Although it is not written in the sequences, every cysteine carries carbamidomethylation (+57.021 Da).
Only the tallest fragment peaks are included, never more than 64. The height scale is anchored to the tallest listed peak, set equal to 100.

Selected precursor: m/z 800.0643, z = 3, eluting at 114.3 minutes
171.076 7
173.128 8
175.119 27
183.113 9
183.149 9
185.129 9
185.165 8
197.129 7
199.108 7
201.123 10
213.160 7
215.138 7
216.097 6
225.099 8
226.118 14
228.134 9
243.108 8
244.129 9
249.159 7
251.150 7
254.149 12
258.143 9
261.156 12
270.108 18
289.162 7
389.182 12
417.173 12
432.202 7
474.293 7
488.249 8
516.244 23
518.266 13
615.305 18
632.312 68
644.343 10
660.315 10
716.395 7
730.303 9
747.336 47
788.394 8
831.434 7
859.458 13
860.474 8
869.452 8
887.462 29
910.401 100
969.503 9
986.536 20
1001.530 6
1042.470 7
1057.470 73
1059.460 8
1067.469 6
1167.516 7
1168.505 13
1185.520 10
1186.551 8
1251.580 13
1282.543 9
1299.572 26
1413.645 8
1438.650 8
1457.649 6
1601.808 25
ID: DKKPGDFVVLNQFYDNTQNR
Confidence: confident
Chemical formula: C106H160N30O34 | Measured neutral mass: 2397.171 Da | Residues whose order the peaks leave open: D1-K2, K3-F7, T17-Q18
Peak identities: y7 (910.401); y8 (1057.470); y5 (632.312); y6 (747.336); b8 (887.462); y1 (175.119); y10 (1299.572); int PGDFV (516.244); b9 (986.536); int PGD (270.108); b2-H2O (226.118); y4 (518.266); y9-NH3 (1168.505); y9 (1185.520); int LN (228.134); b2 (244.129); y10-NH3 (1282.543); b9-NH3 (969.503); int VL-CO (185.165); b7 (788.394); int NQ (243.108); b8-H2O (869.452); int VL (213.160); y2 (289.162); y9-H2O (1167.516); int NT (216.097)

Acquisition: Biological source: Schistosoma mansoni. Conditions of this sample: material: male posterior third (back end); time: adult, 45 days after mouse infection; sex: male. Digestion was done with trypsin.